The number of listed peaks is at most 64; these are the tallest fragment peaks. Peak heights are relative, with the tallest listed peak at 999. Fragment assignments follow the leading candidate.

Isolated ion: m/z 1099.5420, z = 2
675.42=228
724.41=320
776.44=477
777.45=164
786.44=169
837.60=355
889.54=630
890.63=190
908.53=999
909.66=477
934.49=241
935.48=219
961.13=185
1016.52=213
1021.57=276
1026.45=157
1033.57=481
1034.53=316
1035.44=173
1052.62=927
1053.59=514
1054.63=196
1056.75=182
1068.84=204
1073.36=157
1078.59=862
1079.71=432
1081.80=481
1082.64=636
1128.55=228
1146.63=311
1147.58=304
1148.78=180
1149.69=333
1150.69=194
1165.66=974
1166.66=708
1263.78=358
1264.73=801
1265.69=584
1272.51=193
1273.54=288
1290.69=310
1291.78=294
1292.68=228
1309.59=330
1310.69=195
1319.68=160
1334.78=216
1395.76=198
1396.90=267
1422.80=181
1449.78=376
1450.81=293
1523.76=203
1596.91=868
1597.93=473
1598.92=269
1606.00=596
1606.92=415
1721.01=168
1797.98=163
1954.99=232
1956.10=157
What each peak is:
675.42 → y6
776.44 → y7
777.45 → y7 isotope
786.44 → b7-NH3
889.54 → y8
890.63 → y8 isotope
934.49 → b8
1016.52 → b9-NH3
1033.57 → b9
1034.53 → b9 isotope
1052.62 → y9
1053.59 → y9 isotope
1128.55 → b10-H2O
1146.63 → b10
1165.66 → y10
1166.66 → y10 isotope
1264.73 → y11
1265.69 → y11 isotope
1309.59 → b11
1310.69 → b11 isotope
1395.76 → y12
1422.80 → b12
1523.76 → b13
1606.00 → y14
1606.92 → y14 isotope
1954.99 → b17
1956.10 → b17 isotope
Peptide: DSEFNPLMVLYLTDNTTPK - 0.99
Cleavages seen: 9 of 18
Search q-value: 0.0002
Precursor neutral mass: 2197.069 Da
Residues whose order the peaks leave open: D1-N5, P6-L7, D14-T17, P18-K19

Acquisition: The study covers Bathymodiolus thermophilus and Bathymodiolus azoricus. The sample: material: gill tissue. Proteolysis was carried out with trypsin. Fragment tolerance: 0.5 m/z.